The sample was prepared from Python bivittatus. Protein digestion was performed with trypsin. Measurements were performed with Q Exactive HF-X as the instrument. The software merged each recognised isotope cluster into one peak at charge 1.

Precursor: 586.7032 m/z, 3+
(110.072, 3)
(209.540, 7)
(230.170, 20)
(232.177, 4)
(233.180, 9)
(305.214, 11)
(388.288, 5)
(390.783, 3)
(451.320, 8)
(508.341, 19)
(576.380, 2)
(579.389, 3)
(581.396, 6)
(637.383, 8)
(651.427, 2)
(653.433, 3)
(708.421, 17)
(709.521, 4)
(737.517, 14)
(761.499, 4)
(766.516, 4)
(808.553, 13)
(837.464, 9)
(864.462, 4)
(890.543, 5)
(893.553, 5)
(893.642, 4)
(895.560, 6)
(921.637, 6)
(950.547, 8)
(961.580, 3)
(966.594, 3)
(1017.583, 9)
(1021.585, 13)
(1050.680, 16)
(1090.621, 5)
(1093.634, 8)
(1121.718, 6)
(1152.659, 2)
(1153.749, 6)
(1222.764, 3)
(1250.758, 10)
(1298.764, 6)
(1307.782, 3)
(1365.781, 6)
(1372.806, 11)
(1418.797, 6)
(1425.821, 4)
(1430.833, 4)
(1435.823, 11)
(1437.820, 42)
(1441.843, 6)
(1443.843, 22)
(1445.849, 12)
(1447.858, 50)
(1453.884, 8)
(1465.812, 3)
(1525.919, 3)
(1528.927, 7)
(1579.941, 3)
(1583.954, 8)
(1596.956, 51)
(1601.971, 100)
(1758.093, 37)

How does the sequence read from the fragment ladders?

At charge 3+, a precursor m/z of 586.7032 gives a neutral mass of 1757.088 Da.

y ladder (C-terminus first), start = water + proton (19.018):
y1 451.320: +432.302 = K(+304.21)
y2 508.341: +57.021 = G
y3 637.383: +129.042 = E
y4 708.421: +71.038 = A
y5 837.464: +129.043 = E
y6 950.547: +113.083 = L/I
y7 1021.585: +71.038 = A
The last y ion falls 736.51 short of MH+, which corresponds to K(+304.21) with the terminal +304.21

b series, N-terminal residue first, counted from a proton (1.007):
b1 737.517: +736.510 = K(+304.21) with the terminal +304.21
b2 808.553: +71.036 = A
b3 921.637: +113.084 = L/I
b4 1050.680: +129.043 = E
b5 1121.718: +71.038 = A
b6 1250.758: +129.040 = E
b7 1307.782: +57.024 = G
Going from the last b ion to the whole peptide (MH+ minus water): 432.30 = K(+304.21)

Calculated mass 1757.087 Da; matched peptide (tmtpro)-K(tmtpro)ALEAEGK(tmtpro). The steps do not tell L from I, so the letters chosen there are not shown by the ladders.

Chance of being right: 0.99
Assignments:
1758.093,precursor
508.341,y(2)
708.421,y(4)
1050.680,b(4)
737.517,b(1)
1021.585,y(7)
808.553,b(2)
305.214,cleaved tag
1250.758,b(6)
837.464,y(5)
451.320,y(1)
950.547,y(6)
637.383,y(3)
921.637,b(3)
1121.718,b(5)
893.642,a(3)
709.521,a(1)
1222.764,a(6)
1307.782,b(7)